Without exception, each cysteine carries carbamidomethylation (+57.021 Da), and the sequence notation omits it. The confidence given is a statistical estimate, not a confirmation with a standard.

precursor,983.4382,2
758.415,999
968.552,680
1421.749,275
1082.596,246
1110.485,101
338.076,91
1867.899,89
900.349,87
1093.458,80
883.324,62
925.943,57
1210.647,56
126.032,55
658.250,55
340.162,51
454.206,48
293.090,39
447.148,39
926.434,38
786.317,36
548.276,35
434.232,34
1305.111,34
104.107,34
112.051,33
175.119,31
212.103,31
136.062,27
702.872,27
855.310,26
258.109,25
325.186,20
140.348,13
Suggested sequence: S(+79.97)FDDPNQNPIPLNTASR (confidence 99%)
Chemical formula: C80H125N24O32P | Cleavages seen: 8 of 16
Interpreted peaks:
- 175.119: y1+
- 212.103: internal-PN
- 325.186: internal-NPI
- 340.162: internal-PNQ
- 434.232: y4+
- 447.148: b4-H3PO4+
- 454.206: internal-PNQN
- 548.276: y5+
- 658.250: b6-H3PO4+
- 702.872: y13-NH3++
- 758.415: y7+
- 900.349: b8-H3PO4+
- 968.552: y9+
- 1082.596: y10+
- 1110.485: b10-H3PO4+
- 1210.647: y11+
- 1421.749: y13+

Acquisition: The sample was prepared from Exaiptasia diaphana. Sample details: material: whole anemones; extract: TiO2 phosphopeptide enrichment after high pH fractionation. The enzyme used for digestion was trypsin. The peak lists were processed by MaxQuant, which moves fragments of known charge to their 1+ m/z.